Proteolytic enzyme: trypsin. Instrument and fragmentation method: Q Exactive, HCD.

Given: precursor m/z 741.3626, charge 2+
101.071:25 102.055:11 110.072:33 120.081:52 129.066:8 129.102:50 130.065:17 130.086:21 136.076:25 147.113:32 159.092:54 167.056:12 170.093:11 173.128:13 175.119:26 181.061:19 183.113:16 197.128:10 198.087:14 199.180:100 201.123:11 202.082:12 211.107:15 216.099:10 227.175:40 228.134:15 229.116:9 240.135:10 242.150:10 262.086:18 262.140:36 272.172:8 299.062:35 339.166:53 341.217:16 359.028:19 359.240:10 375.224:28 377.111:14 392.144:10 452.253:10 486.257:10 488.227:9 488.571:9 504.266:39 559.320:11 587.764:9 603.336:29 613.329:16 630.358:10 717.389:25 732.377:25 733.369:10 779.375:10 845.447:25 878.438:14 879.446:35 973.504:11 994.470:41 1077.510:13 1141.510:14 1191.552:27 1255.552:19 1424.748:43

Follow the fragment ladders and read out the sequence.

Taking the precursor at m/z 741.3626 with its charge of 2+, we get a neutral mass of 1480.711 Da.

From the C-terminus, the y series, with water plus one proton (19.018) as its origin:
y1 147.113: +128.095 = K
y2 262.140: +115.027 = D
y3 375.224: +113.084 = L/I
y4 504.266: +129.042 = E
y5 603.336: +99.070 = V
y6 732.377: +129.041 = E
y7 879.446: +147.069 = F
y8 994.470: +115.024 = D
y9 1141.510: +147.040 = M(+15.99)
y10 1255.552: +114.042 = N
From the end of the y ladder to the whole peptide (MH+): 226.17 = a mass that would fit L/I + L/I

b-ion series, N-terminus onward, starting at 1.007 (a proton):
b2 227.175: +226.168 = a mass that would fit L/I + L/I
b3 341.217: +114.042 = N

The steps fix <226.168>NM[+15.9949]DFEVELDK, where a mass stands for residues that they leave open. Read L as L or I.

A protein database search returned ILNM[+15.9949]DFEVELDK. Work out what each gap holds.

- IL: calculated 226.168, observed 226.168
Calculated mass 1480.712 Da; observed 1480.711 Da.

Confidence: 0.99
Annotated peaks: 199.180: a2, 120.081: Imm-F, 129.102: y1-H2O, 994.470: y8, 227.175: b2, 504.266: y4, 262.140: y2, 879.446: y7, 147.113: y1, 603.336: y5, 375.224: y3, 1191.552: y10-CH4SO, 732.377: y6, 130.086: y1-NH3, 1255.552: y10, 341.217: b3, 377.111: int(NM[+15.9949]D), 1141.510: y9, 1077.510: y9-CH4SO, 102.055: Imm-E, 486.257: y4-H2O, 392.144: int(DFE)